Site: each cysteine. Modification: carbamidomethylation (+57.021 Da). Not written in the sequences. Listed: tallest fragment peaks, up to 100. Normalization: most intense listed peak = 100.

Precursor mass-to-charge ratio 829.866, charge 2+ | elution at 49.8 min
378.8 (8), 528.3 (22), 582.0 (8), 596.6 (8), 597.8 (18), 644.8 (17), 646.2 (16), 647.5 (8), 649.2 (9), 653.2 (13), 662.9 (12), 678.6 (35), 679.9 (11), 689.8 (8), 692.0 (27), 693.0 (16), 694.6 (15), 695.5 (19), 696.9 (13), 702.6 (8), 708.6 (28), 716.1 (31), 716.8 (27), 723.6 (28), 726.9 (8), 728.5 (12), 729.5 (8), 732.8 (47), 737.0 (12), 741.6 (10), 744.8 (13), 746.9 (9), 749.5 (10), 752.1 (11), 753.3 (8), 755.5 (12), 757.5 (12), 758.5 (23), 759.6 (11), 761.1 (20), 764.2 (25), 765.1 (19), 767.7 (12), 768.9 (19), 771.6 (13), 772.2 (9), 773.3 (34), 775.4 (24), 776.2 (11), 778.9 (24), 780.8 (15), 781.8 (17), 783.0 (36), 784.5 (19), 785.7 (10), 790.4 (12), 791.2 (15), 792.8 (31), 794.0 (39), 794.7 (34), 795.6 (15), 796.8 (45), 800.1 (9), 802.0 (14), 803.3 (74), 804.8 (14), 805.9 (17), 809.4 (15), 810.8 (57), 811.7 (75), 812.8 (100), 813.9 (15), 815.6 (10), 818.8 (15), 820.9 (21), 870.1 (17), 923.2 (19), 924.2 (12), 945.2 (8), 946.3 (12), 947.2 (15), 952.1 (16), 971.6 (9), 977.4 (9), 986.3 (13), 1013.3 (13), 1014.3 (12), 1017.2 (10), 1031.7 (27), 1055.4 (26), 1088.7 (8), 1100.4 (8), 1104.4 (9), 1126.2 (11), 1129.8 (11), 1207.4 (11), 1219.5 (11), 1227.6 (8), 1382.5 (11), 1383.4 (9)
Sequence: YLYDSAYHPDTGEK (confidence 90%)
Mods: none | Explained intensity: 7% | Bond coverage: 5 of 13 | Neutral mass: 1657.717 Da | Stretches of unproven order: Y1-L2, S5-A6, Y7-H8, P9-K14
Fragment annotation:
- 646.2: y6
- 946.3: y8
- 1104.4: y10
- 1219.5: y11
- 1382.5: y12
- 692.0: y12++
- 1207.4: b10-H2O
- 820.9: parent-H2O++
- 1383.4: y12 iso1

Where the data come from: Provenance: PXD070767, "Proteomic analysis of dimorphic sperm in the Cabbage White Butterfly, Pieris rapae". Species of origin: Pieris rapae rapae. The sample: health: wild-caught adult male. The sample was digested using trypsin. Recorded with CID fragmentation (instrument: Orbitrap Fusion Lumos). Fragment m/z values are accurate only to about 0.5.